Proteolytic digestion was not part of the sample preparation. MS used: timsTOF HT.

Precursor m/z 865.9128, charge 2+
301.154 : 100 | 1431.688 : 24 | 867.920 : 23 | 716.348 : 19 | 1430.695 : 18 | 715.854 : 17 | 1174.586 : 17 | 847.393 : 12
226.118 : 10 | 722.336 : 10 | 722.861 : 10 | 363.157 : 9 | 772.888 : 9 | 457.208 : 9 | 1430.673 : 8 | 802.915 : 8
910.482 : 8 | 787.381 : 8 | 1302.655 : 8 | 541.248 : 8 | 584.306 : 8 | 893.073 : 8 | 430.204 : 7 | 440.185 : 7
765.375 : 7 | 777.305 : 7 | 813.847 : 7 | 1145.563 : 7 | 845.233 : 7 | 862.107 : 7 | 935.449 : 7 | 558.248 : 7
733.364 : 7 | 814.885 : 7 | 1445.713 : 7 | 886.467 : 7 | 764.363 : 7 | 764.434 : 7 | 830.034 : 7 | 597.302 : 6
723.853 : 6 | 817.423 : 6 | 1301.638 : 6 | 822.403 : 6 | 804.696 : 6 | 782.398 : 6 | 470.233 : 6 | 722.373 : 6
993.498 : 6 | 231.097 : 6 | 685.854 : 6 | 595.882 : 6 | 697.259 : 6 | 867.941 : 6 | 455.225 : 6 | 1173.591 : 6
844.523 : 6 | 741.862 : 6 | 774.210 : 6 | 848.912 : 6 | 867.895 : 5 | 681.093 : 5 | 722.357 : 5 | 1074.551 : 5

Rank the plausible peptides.
1. SAEPAKPDITYQEPQG 99%

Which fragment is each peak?
301.154 [y(3)], 558.248 [y(5)], 584.306 [b(6)], 715.854 [b(13)(2+)], 722.357 [y(13)(2+)], 764.363 [b(14)(2+)], 822.403 [y(15)(2+)], 935.449 [y(8)], 993.498 [b(10)-17], 1173.591 [b(11)], 1301.638 [b(12)], 1430.673 [b(13)]

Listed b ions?
b6, b11, b12, b13 and b14.

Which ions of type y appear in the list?
y3, y5, y8, y13 and y15.

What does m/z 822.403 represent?
For m/z 822.403, the assignment is y(15)(2+): the last 15 residues (AEPAKPDITYQEPQG), charge 2+.